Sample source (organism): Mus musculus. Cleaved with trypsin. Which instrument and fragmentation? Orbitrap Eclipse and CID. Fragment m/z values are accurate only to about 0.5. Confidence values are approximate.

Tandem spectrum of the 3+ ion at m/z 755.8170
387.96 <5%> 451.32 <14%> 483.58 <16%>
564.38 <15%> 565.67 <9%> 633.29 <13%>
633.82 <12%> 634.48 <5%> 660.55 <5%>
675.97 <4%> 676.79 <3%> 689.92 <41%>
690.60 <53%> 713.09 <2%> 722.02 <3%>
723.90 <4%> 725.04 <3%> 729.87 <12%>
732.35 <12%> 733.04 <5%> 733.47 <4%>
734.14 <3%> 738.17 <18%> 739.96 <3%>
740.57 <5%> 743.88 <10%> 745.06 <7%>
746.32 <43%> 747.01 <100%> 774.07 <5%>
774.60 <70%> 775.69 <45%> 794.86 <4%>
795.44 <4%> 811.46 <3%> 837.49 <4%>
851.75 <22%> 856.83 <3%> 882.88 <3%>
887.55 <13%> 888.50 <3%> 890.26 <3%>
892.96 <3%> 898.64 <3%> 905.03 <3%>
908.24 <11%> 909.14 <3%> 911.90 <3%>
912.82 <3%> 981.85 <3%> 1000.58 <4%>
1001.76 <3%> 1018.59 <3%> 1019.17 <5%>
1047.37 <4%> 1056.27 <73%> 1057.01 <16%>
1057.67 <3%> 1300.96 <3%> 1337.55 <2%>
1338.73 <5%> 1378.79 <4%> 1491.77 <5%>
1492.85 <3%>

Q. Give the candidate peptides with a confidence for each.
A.
* (tmtpro)-LK(tmtpro)DNGELLPILK(tmtpro) (very high, 99%)

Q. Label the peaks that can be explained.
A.
774.60	y4
775.69	y4 iso1
746.32	b8(2+)
689.92	b7(2+)
851.75	b10(2+)
483.58	b3(2+)
564.38	y2
451.32	y1
887.55	y5
633.29	b6(2+)
908.24	b11(2+)
565.67	y7(2+)
387.96	y4(2+)
1491.77	b8
1378.79	b7
1000.58	y6
1300.96	y9
888.50	y5 iso1
1492.85	b8 iso1